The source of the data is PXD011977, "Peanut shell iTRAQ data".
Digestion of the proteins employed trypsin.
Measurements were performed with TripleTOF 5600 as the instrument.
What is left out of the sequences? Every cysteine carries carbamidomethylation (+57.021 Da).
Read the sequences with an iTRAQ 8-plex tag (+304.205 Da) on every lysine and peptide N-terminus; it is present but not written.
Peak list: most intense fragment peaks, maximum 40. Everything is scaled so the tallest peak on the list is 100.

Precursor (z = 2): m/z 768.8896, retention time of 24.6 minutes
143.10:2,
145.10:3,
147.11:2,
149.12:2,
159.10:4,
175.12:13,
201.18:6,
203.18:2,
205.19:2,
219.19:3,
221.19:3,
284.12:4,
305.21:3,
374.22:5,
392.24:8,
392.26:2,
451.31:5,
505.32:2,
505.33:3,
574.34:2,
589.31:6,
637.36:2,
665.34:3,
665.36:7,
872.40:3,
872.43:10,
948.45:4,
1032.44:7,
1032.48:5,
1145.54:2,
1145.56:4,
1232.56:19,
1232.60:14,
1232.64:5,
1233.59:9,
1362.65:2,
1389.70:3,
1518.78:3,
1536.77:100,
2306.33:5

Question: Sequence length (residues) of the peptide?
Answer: Residues: 10.

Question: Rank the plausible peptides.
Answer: SLCPGEWIDR
Confidence: firm, 99%
Other contenders: none in contention

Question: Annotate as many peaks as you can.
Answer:
* 175.12 = y1
* 284.12 = internal-PGE
* 392.24 = b1
* 505.33 = b2
* 589.31 = y4
* 637.36 = a3
* 665.36 = b3
* 872.43 = y7
* 1032.44 = y8
* 1145.54 = y9
* 1362.65 = b9
* 1536.77 = parent

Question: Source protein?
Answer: Cytochrome c oxidase subunit 6b-1 (Ahy_B07g086174, A0A444Y9E9), residues 142 to 151.